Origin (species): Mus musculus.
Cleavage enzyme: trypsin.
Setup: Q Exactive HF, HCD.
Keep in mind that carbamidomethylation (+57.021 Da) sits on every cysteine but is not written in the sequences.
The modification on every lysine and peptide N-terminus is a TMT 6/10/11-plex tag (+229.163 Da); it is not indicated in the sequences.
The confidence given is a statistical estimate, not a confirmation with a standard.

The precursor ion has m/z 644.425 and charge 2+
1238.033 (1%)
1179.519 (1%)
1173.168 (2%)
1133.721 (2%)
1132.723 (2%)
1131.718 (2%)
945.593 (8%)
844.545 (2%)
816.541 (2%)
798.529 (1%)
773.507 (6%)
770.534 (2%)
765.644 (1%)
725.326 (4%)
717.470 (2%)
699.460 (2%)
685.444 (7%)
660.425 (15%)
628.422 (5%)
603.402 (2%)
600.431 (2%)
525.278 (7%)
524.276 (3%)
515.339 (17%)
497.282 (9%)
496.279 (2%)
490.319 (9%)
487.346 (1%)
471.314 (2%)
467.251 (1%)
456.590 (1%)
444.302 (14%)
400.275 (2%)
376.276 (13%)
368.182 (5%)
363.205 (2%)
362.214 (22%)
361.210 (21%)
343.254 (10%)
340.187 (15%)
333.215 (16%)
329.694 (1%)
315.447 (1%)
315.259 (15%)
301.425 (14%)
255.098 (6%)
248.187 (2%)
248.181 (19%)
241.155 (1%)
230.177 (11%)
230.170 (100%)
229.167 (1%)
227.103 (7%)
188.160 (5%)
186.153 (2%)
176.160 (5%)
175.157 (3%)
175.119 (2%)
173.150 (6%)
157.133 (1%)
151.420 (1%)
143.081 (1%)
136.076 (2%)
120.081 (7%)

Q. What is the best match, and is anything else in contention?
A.
1. ITAIGLGGK, probability 99%

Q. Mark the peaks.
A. 230.170 = tag ion | 315.259 = a1+ | 343.254 = b1+ | 376.276 = y1+ | 444.302 = b2+ | 487.346 = a3+ | 490.319 = y3+ | 515.339 = b3+ | 600.431 = a4+ | 603.402 = y4+ | 628.422 = b4+ | 660.425 = y5+ | 685.444 = b5+ | 770.534 = a6+ | 773.507 = y6+ | 798.529 = b6+ | 844.545 = y7+ | 945.593 = y8+

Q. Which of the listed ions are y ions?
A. y1, y3, y4, y5, y6, y7 and y8.

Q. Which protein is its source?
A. Ankyrin repeat and SAM domain-containing protein 3 (Anks3, Q9CZK6), residues 275 to 283.

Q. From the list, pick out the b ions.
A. b1, b2, b3, b4, b5 and b6.